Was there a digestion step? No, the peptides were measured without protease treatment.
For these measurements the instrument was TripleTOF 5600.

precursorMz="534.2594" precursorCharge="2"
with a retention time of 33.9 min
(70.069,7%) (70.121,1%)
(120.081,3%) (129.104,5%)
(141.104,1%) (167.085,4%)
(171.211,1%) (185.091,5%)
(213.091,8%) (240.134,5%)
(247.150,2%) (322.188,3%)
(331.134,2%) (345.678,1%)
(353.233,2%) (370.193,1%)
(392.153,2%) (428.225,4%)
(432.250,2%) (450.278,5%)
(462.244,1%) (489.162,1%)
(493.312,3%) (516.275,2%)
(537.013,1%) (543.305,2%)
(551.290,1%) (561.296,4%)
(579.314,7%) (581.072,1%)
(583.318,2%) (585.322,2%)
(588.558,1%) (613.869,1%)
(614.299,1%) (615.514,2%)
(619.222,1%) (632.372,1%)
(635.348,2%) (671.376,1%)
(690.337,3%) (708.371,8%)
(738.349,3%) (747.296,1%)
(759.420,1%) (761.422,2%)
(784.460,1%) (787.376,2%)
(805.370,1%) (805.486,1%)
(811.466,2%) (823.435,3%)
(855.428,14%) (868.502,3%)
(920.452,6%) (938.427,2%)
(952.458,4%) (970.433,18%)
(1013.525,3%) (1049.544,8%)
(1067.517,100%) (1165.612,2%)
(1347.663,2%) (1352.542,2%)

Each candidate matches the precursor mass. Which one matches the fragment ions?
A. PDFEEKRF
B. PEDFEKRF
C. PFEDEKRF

The answer is PDFEEKRF, option A. b and y ions that find a matching peak: 7 for A, 3 for B and 3 for C.

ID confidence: secure, 99%
Fragment annotation:
1067.517 → precursor
855.428 → y6
213.091 → b2
708.371 → y5
579.314 → y4
185.091 → a2
450.278 → y3
428.225 → y6²⁺
952.458 → y7-H2O
322.188 → y2
120.081 → F immonium
345.678 → y5-H2O²⁺